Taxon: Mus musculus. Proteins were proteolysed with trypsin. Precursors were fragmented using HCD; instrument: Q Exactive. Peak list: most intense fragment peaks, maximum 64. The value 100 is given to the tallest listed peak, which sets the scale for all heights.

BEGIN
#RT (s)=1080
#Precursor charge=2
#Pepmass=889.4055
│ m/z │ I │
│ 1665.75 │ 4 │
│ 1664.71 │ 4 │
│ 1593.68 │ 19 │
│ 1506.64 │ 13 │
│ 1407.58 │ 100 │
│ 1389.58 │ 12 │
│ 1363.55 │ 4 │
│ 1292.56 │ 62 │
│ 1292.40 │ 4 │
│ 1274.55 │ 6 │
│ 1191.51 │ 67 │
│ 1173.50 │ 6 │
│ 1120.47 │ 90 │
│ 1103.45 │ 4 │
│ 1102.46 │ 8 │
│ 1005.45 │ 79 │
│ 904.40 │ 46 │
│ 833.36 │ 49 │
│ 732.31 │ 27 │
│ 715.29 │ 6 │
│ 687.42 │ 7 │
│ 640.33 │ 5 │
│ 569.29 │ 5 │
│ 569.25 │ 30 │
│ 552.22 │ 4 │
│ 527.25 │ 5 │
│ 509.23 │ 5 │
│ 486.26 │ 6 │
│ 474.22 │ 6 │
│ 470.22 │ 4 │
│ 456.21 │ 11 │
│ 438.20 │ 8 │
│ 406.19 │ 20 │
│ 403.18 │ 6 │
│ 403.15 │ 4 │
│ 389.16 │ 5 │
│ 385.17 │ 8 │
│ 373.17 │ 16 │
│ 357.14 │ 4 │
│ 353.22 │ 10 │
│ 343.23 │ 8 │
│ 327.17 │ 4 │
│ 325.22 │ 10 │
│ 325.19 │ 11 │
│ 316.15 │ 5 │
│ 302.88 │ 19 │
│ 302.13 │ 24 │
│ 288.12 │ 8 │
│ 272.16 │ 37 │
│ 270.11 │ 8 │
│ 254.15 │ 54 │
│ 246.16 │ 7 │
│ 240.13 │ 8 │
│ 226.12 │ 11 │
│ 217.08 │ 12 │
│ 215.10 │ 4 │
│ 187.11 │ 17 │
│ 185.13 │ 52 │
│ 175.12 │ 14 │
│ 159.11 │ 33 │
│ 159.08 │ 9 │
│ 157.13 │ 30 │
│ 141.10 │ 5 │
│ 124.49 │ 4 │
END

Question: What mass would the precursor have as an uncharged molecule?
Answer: 1776.796 Da, from (m/z − 1.00728) × 2.

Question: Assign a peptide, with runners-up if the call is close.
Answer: IASVDTADTATYYC(+57.02)AR
Match confidence: 99%

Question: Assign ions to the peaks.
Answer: 157.13 -> a2, 159.08 -> internal-AS, 159.11 -> internal-SV-CO, 175.12 -> y1, 185.13 -> b2, 187.11 -> internal-SV, 215.10 -> internal-VD, 217.08 -> internal-DT, 246.16 -> y2, 254.15 -> b3-H2O, 270.11 -> internal-DTA-H2O, 272.16 -> b3, 288.12 -> internal-DTA, 302.13 -> internal-SVD, 316.15 -> internal-VDT, 353.22 -> b4-H2O, 373.17 -> internal-ASVD, 389.16 -> y3-NH3, 403.15 -> internal-DTAD, 403.18 -> internal-SVDT, 406.19 -> y3, 486.26 -> b5, 552.22 -> y4-NH3, 569.25 -> y4, 569.29 -> b6-H2O, 640.33 -> b7-H2O, 715.29 -> y5-NH3, 732.31 -> y5, 833.36 -> y6, 904.40 -> y7, 1005.45 -> y8, 1102.46 -> y9-H2O, 1103.45 -> y9-NH3, 1120.47 -> y9, 1173.50 -> y10-H2O, 1191.51 -> y10, 1274.55 -> y11-H2O, 1292.56 -> y11, 1389.58 -> y12-H2O, 1407.58 -> y12, 1506.64 -> y13, 1593.68 -> y14, 1664.71 -> y15

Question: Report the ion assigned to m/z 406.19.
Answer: At m/z 406.19: y3, corresponding to the last 3 residues (CAR), charge 1+.

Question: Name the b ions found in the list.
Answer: b2, b3 and b5.

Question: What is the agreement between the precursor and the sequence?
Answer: theoretical_mz=889.4067; error=-1.4 ppm.

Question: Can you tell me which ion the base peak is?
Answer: m/z 1407.58, ion y12, the last 12 residues (DTADTATYYCAR), charge 1+.